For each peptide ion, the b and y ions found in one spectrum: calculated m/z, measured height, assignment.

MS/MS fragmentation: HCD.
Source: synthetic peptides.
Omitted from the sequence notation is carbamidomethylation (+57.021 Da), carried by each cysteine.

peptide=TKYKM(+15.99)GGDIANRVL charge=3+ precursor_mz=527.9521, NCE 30
#1 [132.102, 150] "y1+"
#2 [230.150, 300] "b2+"
#3 [286.679, 25] "y5++"
#4 [343.221, 25] "y6++"
#5 [387.271, 50] "y3+"
#6 [391.697, 25] "b7++"
#7 [393.213, 50] "b3+"
#8 [449.210, 300] "b8++"
#9 [501.314, 325] "y4+"
#10 [505.752, 125] "b9++"
#11 [531.274, 25] "y10++"
#12 [541.271, 50] "b10++"
#13 [572.352, 950] "y5+"
#14 [595.322, 150] "y11++"
#15 [676.343, 50] "b12++"
#16 [676.853, 1000] "y12++"
#17 [685.436, 225] "y6+"
#18 [725.877, 50] "b13++"
#19 [740.901, 75] "y13++"
#20 [782.387, 25] "b7+"
#21 [800.462, 100] "y7+"
#22 [897.413, 125] "b8+"
#23 [914.505, 125] "y9+"
#24 [1061.541, 125] "y10+"

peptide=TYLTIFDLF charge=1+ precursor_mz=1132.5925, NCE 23
#1 [378.202, 190] "b3+"
#2 [479.250, 400] "b4+"
#3 [592.334, 370] "b5+"
#4 [654.350, 160] "y5+"
#5 [739.403, 170] "b6+"
#6 [854.429, 1000] "b7+"
#7 [967.513, 650] "b8+"

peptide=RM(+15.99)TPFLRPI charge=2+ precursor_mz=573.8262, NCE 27
#1 [132.102, 30] "y1+"
#2 [229.155, 310] "y2+"
#3 [304.144, 40] "b2+"
#4 [385.256, 30] "y3+"
#5 [405.191, 50] "b3+"
#6 [459.753, 1000] "b7++"
#7 [649.313, 60] "b5+"
#8 [742.461, 200] "y6+"
#9 [762.397, 70] "b6+"
#10 [843.509, 50] "y7+"
#11 [990.544, 90] "y8+"

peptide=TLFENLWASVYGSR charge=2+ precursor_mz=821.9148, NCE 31
#1 [175.119, 70] "y1+"
#2 [215.139, 360] "b2+"
#3 [319.172, 150] "y3+"
#4 [362.207, 70] "b3+"
#5 [482.236, 240] "y4+"
#6 [491.250, 50] "b4+"
#7 [581.304, 90] "y5+"
#8 [605.293, 50] "b5+"
#9 [668.336, 340] "y6+"
#10 [718.377, 80] "b6+"
#11 [739.373, 720] "y7+"
#12 [925.453, 1000] "y8+"
#13 [1038.537, 240] "y9+"
#14 [1152.580, 260] "y10+"
#15 [1281.622, 170] "y11+"
#16 [1428.691, 150] "y12+"